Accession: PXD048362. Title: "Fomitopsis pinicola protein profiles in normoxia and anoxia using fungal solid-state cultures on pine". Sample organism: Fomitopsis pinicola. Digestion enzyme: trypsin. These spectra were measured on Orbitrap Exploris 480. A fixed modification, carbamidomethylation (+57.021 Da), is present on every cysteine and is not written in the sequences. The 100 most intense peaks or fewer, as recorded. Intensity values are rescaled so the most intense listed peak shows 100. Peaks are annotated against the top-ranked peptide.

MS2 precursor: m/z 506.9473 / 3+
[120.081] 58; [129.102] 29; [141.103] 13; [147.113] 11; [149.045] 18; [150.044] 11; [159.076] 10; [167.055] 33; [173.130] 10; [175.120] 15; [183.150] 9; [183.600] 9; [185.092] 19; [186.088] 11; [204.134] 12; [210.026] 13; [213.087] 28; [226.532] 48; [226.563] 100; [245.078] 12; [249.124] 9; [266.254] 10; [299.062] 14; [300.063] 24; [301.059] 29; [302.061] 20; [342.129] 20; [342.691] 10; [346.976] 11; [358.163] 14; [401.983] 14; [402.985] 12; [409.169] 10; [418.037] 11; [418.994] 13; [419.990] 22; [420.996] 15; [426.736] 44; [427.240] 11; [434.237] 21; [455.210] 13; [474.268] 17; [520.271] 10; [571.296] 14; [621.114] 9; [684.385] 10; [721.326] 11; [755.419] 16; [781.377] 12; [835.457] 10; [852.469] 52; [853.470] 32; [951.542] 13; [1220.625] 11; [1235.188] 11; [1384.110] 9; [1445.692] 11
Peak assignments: 175.120 = y1; 434.237 = y4; 571.296 = y5; 684.385 = y6; 342.691 = y6++; 755.419 = y7; 852.469 = y8; 426.736 = y8++; 951.542 = y9; 213.087 = b2; 342.129 = b3; 455.210 = b4; 835.457 = b8; 185.092 = a2; 358.163 = int. DEL; 427.240 = y8++ isotope; 853.470 = y8 isotope
Peptide call: PDELIVPALHGTTR [0.99]
Chemical formula: C67H111N19O21 | Calculated mass: 1517.8202 Da | Mass error: -0.1 ppm | Bond coverage: 10 of 13 | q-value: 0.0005 | Cleavage: one end was not made by the enzyme